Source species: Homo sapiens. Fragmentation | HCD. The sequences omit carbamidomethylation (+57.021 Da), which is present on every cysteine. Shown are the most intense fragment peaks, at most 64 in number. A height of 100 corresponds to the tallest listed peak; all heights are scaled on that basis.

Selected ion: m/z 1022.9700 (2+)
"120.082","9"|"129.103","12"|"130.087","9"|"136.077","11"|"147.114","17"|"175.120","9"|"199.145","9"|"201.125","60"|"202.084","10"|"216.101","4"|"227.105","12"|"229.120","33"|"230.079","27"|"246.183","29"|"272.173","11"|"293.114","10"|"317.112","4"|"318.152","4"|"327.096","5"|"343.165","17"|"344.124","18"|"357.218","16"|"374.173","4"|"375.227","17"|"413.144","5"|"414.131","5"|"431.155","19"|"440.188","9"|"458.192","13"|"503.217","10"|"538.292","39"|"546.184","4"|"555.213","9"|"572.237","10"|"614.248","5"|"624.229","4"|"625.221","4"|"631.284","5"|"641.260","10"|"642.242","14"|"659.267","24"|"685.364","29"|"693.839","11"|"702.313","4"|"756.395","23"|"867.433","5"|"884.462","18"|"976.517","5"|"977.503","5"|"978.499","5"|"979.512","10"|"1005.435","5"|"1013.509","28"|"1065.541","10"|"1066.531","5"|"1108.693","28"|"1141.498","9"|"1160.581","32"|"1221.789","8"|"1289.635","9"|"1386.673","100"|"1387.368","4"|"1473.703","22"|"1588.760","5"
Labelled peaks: y1 = 147.114, y2 = 246.183, y3 = 375.227, y4 = 538.292, y5 = 685.364, y6 = 756.395, y7 = 884.462, y8 = 1013.509, y9 = 1160.581, y11 = 1386.673, y11^2 = 693.839, y12 = 1473.703, b2 = 229.120, b3 = 343.165, b4 = 458.192, b5 = 572.237, b6 = 659.267, y1-18 = 129.103, y1-17 = 130.087, y3-18 = 357.218, y7-17 = 867.433, b5-17 = 555.213, b6-18 = 641.260, b6-17 = 642.242, a2 = 201.125, internal-NS = 202.084, internal-PE = 227.105, internal-ND = 230.079, internal-YE = 293.114, internal-DNS = 317.112, internal-NDN = 344.124, internal-PEF = 374.173, internal-NDNS = 431.155, internal-FYE = 440.188, internal-PEFE = 503.217, internal-PEFEQA = 702.313, immonium F = 120.082, immonium Y = 136.077
Candidates: {"DINDNSPEFEQAFYEVK": "99%"}
Mods: none; Calculated mass: 2043.9062 Da; Matched intensity: 80%; Backbone bonds with an ion: 14 of 16; Measured neutral mass: 2043.925 Da